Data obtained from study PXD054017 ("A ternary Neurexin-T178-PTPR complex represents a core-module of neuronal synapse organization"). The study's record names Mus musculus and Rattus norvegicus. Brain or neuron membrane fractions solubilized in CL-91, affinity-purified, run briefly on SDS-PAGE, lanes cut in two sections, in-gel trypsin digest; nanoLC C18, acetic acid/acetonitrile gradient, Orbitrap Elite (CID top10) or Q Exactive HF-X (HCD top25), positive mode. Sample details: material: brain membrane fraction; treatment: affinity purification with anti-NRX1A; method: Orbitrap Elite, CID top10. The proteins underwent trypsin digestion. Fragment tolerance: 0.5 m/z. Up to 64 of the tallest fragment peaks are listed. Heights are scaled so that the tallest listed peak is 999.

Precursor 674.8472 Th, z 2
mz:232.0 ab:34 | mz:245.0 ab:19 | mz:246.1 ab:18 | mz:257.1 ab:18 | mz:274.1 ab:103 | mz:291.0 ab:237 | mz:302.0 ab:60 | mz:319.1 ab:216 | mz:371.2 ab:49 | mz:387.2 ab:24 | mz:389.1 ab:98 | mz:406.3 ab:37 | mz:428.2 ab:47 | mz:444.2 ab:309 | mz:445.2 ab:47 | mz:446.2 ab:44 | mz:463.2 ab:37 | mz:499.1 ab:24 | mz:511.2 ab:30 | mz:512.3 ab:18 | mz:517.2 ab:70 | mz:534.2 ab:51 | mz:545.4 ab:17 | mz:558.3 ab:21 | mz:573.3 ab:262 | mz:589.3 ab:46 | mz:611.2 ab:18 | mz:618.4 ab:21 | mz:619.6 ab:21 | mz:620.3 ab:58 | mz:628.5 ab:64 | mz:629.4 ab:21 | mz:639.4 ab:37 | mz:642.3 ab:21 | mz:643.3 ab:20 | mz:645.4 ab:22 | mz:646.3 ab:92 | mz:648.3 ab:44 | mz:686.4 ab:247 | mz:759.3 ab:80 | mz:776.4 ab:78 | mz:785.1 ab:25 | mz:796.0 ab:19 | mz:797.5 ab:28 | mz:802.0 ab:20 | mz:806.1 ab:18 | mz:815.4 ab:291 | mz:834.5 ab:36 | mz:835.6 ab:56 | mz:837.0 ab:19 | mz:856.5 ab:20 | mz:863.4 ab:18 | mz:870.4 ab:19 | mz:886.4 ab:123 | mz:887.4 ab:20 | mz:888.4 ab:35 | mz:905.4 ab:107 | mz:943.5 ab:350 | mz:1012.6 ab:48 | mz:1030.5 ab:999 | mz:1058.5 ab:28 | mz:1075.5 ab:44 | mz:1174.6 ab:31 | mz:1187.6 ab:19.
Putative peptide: [Carbamidomethyl]-NFSGAELEGLVR (prob. 70%)
Precursor neutral mass: 1347.680 Da
Fragment assignments: y2 (274.1), a2 (291.0), b2-NH3 (302.0), b2 (319.1), y3 (387.2), b3-NH3 (389.1), y4 (444.2), b4 (463.2), b5-NH3 (517.2), b5 (534.2), y5 (573.3), y11^2 (589.3), b6-H2O (645.4), b6-NH3 (646.3), y6 (686.4), b7-NH3 (759.3), b7 (776.4), y7-H2O (797.5), y7 (815.4), y8 (886.4), b8-NH3 (888.4), b8 (905.4), y9 (943.5), y10 (1030.5), b10-NH3 (1058.5), b10 (1075.5), b11 (1174.6)